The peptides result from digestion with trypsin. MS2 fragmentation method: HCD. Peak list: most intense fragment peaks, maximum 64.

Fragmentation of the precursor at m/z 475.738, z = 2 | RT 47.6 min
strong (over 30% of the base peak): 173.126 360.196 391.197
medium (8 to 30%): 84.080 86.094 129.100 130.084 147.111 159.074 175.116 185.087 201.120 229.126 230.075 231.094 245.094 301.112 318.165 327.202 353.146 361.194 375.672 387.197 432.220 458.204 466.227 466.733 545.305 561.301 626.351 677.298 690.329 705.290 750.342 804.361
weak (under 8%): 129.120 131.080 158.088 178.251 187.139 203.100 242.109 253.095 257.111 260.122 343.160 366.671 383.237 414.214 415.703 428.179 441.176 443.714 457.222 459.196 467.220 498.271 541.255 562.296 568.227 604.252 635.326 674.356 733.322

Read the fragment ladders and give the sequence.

The neutral mass calculated from the precursor m/z 475.738 and charge 2+ is 949.461 Da.

y series, C-terminal end first, starting from the mass of water plus a proton (19.018):
y1 147.111: +128.093 = K
y3 383.237: +236.126 = a gap that fits H + V (order open)
y4 498.271: +115.034 = D
y5 635.326: +137.055 = H
y6 750.342: +115.016 = D
Mass difference, last y ion to MH+: 200.13 = a gap that fits L/I + S, or T + V (order open)

For the b series, read from the N-terminus and start from a proton (1.007):
b2 201.120: +200.113 = a gap that fits L/I + S, or T + V (order open)
b 568.227: +367.107 = a stretch that the mass alone does not identify
b 705.290: +137.063 = H
b 804.361: +99.071 = V
(MH+ - H2O) less the final b ion: 128.10 = K

Reading, N- to C-terminus: <gap 200.113>DHDHVK (unresolved stretches are given as masses).

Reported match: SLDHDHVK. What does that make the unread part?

Gap 200.113 -> SL (200.116)
The peptide's calculated mass is 949.462 Da.

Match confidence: very strong
Peak annotations:
  173.126 a2+
  147.111 y1+
  129.100 y1-H2O+
  750.342 y6+
  705.290 b6+
  466.733 precursor-H2O++
  432.220 y7++
  201.120 b2+
  677.298 a6+
  84.080 Imm-K-NH3
  318.165 y5++
  130.084 y1-NH3+
  353.146 b6++
  375.672 y6++
  86.094 Imm-L/I
  804.361 b7+
  568.227 b5+
  383.237 y3+
  366.671 y6-H2O++
  635.326 y5+
  498.271 y4+
  733.322 y6-NH3+
  467.220 precursor-NH3++